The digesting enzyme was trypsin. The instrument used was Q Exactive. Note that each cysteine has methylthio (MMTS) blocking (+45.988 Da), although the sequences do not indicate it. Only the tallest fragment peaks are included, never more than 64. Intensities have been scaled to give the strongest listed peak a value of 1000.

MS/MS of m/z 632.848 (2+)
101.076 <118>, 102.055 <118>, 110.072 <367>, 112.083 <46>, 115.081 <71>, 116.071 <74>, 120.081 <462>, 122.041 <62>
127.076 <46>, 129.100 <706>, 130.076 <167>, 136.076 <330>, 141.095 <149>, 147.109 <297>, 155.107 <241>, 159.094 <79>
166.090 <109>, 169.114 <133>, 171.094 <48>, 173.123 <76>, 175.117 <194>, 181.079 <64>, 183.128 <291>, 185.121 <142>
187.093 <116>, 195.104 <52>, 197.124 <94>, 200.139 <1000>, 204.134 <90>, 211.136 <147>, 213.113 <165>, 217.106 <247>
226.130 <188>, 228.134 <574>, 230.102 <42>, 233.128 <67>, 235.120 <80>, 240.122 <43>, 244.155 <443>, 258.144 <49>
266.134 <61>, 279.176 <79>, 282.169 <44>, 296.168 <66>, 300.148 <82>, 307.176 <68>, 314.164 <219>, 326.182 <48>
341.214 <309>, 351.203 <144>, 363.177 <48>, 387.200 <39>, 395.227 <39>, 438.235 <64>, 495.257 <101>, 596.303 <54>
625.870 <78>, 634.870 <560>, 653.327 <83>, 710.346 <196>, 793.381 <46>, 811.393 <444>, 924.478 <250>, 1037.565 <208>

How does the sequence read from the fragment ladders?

Neutral precursor mass: 1263.681 Da, from m/z 632.848 at charge 2+.

y-ion series, C-terminus onward, starting at 19.018 (water plus a proton):
y2 204.134: +185.116 = a gap that fits G + K (order open)
y3 351.203: +147.069 = F
y4 438.235: +87.032 = S
y5 495.257: +57.022 = G
y6 596.303: +101.046 = T
y7 653.327: +57.024 = G
y8 710.346: +57.019 = G
y9 811.393: +101.047 = T
y10 924.478: +113.085 = L/I
y11 1037.565: +113.087 = L/I
Intact peptide (MH+) less the final y ion: 227.12 = a gap that fits A + R, or L/I + N, or Q + V (order open)

From a start of one proton (1.007), the b ions read from the N-terminal end:
b2 228.134: +227.127 = a gap that fits A + R, or L/I + N, or Q + V (order open)
b3 341.214: +113.080 = L/I

Putting the steps together: [227.127]LLTGGTGSF[185.116]. This is not a full sequence. L = Leu or Ile.

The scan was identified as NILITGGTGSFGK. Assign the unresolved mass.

The gap of 227.127 is NI, calculated 227.127.
The gap of 185.116 is GK, calculated 185.116.
Total: 1263.682 Da calculated, 1263.681 Da from the precursor.

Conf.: 99%
Ions assigned: 200.139 a2, 228.134 b2, 120.081 imm F, 811.393 y9, 341.214 b3, 924.478 y10, 1037.565 y11, 710.346 y8, 351.203 y3, 495.257 y5, 204.134 y2, 653.327 y7, 438.235 y4, 596.303 y6, 793.381 y9-H2O